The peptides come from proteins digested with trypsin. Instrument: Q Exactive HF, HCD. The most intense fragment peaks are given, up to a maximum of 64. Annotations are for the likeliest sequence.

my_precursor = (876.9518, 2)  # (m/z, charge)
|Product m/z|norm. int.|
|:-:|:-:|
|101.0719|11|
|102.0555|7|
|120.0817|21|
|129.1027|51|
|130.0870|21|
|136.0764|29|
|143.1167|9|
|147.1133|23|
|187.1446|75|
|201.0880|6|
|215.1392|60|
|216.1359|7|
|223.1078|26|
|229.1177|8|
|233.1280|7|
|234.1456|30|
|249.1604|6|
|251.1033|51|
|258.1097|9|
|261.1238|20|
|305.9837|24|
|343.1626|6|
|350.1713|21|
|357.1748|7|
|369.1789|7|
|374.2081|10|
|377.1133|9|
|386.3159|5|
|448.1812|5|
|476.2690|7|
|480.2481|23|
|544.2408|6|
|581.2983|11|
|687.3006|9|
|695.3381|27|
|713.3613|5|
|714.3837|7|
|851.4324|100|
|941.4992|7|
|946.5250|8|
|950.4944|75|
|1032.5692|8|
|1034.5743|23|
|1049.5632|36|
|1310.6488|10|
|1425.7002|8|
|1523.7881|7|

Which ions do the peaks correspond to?
| m/z | ion |
|---|---|
| 102.0555 | imm E |
| 120.0817 | imm F |
| 129.1027 | y1-H2O |
| 130.0870 | y1-NH3 |
| 147.1133 | y1 |
| 187.1446 | a2 |
| 215.1392 | b2 |
| 229.1177 | int. LD |
| 343.1626 | int. LDN |
| 377.1133 | int. DNM(ox) |
| 480.2481 | y4 |
| 581.2983 | y5 |
| 687.3006 | b6-NH3 |
| 695.3381 | y6 |
| 851.4324 | y8 |
| 950.4944 | y9 |
| 1049.5632 | y10 |
| 1310.6488 | y12 |

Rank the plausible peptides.
TLLDNM(ox)VVGVNTGFEK (strong)

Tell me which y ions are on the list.
y1, y4, y5, y6, y8, y9, y10 and y12.

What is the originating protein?
Large ribosomal subunit protein uL6 (rplF, Q18CH5), residues 71 to 86.

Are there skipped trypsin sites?
There are none.

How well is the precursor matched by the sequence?
Using the theoretical m/z of 876.9455, one obtains an error of +7.2 ppm.